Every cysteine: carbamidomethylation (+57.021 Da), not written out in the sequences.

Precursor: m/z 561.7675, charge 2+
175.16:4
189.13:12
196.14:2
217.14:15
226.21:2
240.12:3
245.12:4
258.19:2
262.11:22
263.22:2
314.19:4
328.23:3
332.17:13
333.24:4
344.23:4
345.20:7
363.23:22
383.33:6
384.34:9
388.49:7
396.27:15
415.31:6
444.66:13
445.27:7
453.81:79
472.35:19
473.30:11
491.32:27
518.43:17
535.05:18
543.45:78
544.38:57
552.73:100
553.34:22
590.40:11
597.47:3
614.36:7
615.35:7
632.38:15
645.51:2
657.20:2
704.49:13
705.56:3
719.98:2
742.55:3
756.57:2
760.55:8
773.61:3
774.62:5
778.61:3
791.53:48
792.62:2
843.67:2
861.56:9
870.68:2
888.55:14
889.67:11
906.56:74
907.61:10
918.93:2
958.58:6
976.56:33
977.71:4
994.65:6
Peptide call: SEDSNVKTDK (0.99)
PTMs: none
Molecular formula: C44H75N13O21
Precursor error: +0.4 ppm
Explained intensity: 64%
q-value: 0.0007
Protein's organism: Staphylococcus aureus
Order taken from the database: none
Ions assigned: 552.73 p-H2O^2, 453.81 y8^2, 906.56 y8, 791.53 y7, 976.56 b9, 491.32 y4, 363.23 y3, 262.11 y2, 518.43 y9^2, 217.14 b2, 396.27 y7^2, 632.38 b6, 888.55 y8-H2O, 704.49 y6, 332.17 b3, 189.13 a2, 590.40 y5, 907.61 y8 13C, 861.56 b8, 760.55 b7, 614.36 b6-H2O, 345.20 y3-H2O, 958.58 b9-H2O, 245.12 y2-NH3, 977.71 b9 13C, 314.19 b3-H2O, 773.61 y7-H2O, 705.56 y6 13C, 792.62 y7 13C

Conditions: The sample was sourced from Staphylococcus aureus subsp. aureus str. Newman. Sample conditions: strain: Newman; material: cells; medium: chemically defined medium without methionine; treatment: methionine addition after methionine deprivation; dose: 10 mM methionine. The proteins were cleaved with trypsin. Low-resolution MS/MS; allow 0.5 m/z on fragment masses.